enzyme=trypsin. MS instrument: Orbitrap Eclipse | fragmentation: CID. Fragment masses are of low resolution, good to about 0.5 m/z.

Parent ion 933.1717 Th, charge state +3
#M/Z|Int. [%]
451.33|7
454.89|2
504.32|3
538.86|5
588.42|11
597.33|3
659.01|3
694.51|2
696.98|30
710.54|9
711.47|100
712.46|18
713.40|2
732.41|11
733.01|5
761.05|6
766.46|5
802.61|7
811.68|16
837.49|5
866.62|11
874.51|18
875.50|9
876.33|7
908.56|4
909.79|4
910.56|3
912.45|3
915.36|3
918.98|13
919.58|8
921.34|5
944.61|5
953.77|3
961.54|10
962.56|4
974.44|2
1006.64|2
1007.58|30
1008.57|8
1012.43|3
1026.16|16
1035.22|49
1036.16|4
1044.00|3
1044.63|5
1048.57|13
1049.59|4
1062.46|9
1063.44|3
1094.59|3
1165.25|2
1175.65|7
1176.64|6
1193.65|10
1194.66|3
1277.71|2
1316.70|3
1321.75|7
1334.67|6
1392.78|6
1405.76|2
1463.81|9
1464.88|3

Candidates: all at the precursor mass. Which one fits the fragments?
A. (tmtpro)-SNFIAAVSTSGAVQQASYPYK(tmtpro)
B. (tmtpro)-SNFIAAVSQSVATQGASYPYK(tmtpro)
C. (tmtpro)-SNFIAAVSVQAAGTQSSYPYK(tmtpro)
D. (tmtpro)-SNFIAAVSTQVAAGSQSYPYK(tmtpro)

Option C: (tmtpro)-SNFIAAVSVQAAGTQSSYPYK(tmtpro).

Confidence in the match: almost certain, 99%
Marked peaks:
711.47 → y3
1035.22 → b18-H2O++
696.98 → b11++
1007.58 → b7
874.51 → y4
712.46 → y3 13C
811.68 → b14++
1048.57 → y6
918.98 → b16++
866.62 → b15-H2O++
732.41 → b12++
961.54 → y5
1193.65 → b9
1463.81 → b12
1008.57 → b7 13C
1175.65 → b9-H2O
1321.75 → b10
451.33 → y1
1334.67 → y9
761.05 → b13++
1392.78 → b11
944.61 → y5-NH3
766.46 → b4
837.49 → b5
908.56 → b6
1049.59 → y6 13C
1316.70 → y9-H2O
1464.88 → b12 13C
1044.00 → b18++
1094.59 → b8
1405.76 → y10
1277.71 → y8